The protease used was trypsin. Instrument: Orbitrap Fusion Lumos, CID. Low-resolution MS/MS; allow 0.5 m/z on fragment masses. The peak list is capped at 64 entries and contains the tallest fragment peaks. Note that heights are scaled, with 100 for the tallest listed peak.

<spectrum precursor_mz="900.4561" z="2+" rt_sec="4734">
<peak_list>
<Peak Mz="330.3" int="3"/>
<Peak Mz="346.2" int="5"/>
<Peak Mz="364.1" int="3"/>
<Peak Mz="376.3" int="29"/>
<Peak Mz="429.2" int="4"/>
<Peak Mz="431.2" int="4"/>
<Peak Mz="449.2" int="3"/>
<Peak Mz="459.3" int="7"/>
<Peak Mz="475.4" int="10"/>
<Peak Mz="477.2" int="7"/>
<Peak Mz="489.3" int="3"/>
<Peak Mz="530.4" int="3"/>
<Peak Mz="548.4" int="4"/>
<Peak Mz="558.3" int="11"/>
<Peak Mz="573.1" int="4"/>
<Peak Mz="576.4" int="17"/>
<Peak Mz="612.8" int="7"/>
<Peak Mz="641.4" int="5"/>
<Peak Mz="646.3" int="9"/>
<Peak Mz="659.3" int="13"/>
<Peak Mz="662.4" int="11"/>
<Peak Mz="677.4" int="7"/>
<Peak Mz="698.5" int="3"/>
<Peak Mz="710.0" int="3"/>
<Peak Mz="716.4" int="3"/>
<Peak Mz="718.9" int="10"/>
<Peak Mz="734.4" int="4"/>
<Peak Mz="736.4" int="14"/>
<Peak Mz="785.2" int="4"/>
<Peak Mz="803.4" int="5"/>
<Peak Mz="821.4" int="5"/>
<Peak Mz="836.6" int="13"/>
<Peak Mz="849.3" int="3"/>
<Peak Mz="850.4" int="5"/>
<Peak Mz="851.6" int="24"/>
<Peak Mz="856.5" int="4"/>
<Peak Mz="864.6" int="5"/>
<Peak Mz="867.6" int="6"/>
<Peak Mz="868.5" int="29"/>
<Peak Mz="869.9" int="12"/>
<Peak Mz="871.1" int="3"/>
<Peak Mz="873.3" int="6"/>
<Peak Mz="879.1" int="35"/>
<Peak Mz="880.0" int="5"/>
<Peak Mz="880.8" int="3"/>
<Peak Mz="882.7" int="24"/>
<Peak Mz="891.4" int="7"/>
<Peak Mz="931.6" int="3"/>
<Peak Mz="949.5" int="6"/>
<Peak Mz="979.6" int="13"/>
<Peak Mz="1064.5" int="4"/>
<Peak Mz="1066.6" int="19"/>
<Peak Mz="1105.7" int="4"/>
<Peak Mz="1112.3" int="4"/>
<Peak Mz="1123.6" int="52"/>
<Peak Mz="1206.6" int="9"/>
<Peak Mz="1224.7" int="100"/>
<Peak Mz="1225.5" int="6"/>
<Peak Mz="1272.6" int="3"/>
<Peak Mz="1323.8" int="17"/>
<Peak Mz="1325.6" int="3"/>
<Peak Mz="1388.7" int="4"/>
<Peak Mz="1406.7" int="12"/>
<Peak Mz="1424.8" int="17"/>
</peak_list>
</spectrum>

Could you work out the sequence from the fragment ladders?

The precursor at m/z 900.4561 with charge 2+ has a neutral mass of 1798.898 Da.

Starting from water plus a proton (19.018), the y series reads from the C-terminus:
y1 376.3: +357.3 = K(+229.16)
y2 475.4: +99.1 = V
y4 736.4: +261.0 = a gap that may be C(+57.02) + T, or F + N, or M(+15.99) + N (this step gives no order)
y5 851.6: +115.2 = D
y6 979.6: +128.0 = Q
y7 1066.6: +87.0 = S
y8 1123.6: +57.0 = G
y9 1224.7: +101.1 = T
y10 1323.8: +99.1 = V
From the last y ion up to MH+: 476.1 = unidentified residues

From a start of one proton (1.007), the b ions read from the N-terminal end:
b(n) 364.1: +363.1 = unidentified residues
b(n) 477.2: +113.1 = L/I
b(n) 677.4: +200.2 = a gap that may be A + E, or L/I + S, or T + V (this step gives no order)
b(n) 734.4: +57.0 = G
b(n) 821.4: +87.0 = S
b(n) 949.5: +128.1 = Q
b(n) 1064.5: +115.0 = D
b(n) 1325.6: +261.1 = a gap that may be C(+57.02) + T, or F + N, or M(+15.99) + N (this step gives no order)
b(n) 1424.8: +99.2 = V
Step from the final b ion to the whole peptide (MH+ - H2O): 357.1 = K(+229.16)

These singly charged ions give only part of the sequence: (363.1 Da)LVTGSQD(261.1 Da)VK[+229.1629]. L is written for L/I.

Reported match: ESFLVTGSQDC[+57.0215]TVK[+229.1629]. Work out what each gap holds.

- ESF: calculated 363.143, observed 363.1
- C[+57.0215]T: calculated 261.078, observed 261.1
The peptide's calculated mass is 1798.897 Da.

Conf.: 99%
Matched peaks: b3-H2O 346.2, b3 364.1, y1 376.3, a4 449.2, b4-H2O 459.3, y2 475.4, b4 477.2, a5 548.4, b5-H2O 558.3, y3 or b5 576.4, b6-H2O 659.3, y10++ 662.4, b6 677.4, b7-H2O 716.4, y11++ 718.9, b7 734.4, y4 736.4, b8-H2O 803.4, b8 821.4, y5 851.6, b9-H2O 931.6, b9 949.5, y6 979.6, b10 1064.5, y7 1066.6, y8-H2O 1105.7, y8 1123.6, y9-H2O or b11-H2O 1206.6, y9 1224.7, y9 iso1 1225.5, y10 1323.8, b12 1325.6, b13-H2O 1406.7, b13 1424.8